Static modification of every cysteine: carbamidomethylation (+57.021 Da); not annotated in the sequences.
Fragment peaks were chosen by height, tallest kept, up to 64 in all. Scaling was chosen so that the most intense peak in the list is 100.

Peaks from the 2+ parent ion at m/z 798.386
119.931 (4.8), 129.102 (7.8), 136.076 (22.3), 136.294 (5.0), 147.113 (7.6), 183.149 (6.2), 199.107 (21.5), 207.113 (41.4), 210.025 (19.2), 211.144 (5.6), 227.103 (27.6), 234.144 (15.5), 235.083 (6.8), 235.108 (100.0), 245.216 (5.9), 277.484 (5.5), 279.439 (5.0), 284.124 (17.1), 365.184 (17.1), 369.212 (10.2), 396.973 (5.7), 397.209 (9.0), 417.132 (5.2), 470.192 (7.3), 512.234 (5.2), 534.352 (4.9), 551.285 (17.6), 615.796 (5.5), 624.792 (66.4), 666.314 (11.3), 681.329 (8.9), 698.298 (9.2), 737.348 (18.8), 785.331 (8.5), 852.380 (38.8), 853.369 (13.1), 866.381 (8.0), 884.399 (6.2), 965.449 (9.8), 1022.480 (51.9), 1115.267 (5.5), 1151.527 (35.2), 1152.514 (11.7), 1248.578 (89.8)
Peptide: YALPEGIDADSVMSK 99%
Share of listed intensity explained: 81%
Bonds covered: 12 of 14
Peaks accounted for: 129.102 -> y1-H2O, 136.076 -> Imm-Y, 147.113 -> y1, 183.149 -> LP-CO internal, 199.107 -> PE-CO internal, 207.113 -> a2, 211.144 -> LP internal, 227.103 -> PE internal, 234.144 -> y2, 235.108 -> b2, 284.124 -> PEG internal, 365.184 -> y3, 397.209 -> LPEG internal, 512.234 -> PEGID internal, 551.285 -> y5, 624.792 -> y12++, 666.314 -> y6, 681.329 -> y13++, 737.348 -> y7, 852.380 -> y8, 965.449 -> y9, 1022.480 -> y10, 1151.527 -> y11, 1248.578 -> y12

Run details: The digest was prepared with trypsin. Instrument and fragmentation method: Q Exactive, HCD.